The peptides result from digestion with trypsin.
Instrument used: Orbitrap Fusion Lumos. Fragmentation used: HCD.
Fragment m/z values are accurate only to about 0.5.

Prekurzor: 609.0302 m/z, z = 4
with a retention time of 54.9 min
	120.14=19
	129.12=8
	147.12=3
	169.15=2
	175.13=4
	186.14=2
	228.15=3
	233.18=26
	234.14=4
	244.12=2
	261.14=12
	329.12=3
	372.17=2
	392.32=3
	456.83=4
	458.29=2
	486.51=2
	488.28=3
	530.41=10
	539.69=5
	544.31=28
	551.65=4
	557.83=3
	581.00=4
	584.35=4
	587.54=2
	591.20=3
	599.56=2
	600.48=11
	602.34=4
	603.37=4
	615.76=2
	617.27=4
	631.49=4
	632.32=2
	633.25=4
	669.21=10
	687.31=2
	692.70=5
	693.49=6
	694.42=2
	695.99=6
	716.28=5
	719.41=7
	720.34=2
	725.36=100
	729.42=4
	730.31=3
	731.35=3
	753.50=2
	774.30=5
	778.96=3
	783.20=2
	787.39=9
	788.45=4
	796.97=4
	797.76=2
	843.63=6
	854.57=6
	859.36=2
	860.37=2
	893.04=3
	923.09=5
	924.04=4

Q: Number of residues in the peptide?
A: A total of 22 residues.

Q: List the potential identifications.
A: {"LFPAC(cam)HDSDESDSGKAVEVQNK": "99%"}

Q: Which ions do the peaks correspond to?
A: 120.14 imm F, 129.12 y1-H2O, 147.12 y1, 233.18 a2, 261.14 y2 or b2, 372.17 y3-NH3, 488.28 y4, 530.41 y10 2+, 617.27 y5, 669.21 y18 3+, 695.99 y13 2+, 716.28 y6, 725.36 y20 3+ or b20 3+, 753.50 y14 2+, 787.39 y7, 788.45 y7 iso1, 796.97 y15 2+, 859.36 b16 2+

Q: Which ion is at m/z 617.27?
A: The m/z 617.27 peak is y5, meaning the last 5 residues (EVQNK), charge 1+.

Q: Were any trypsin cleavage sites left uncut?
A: Total missed: 1 (after K15).

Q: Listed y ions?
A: y1, y4, y5, y6, y7, y10, y13, y14, y15 and y18.

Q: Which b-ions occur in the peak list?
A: b16.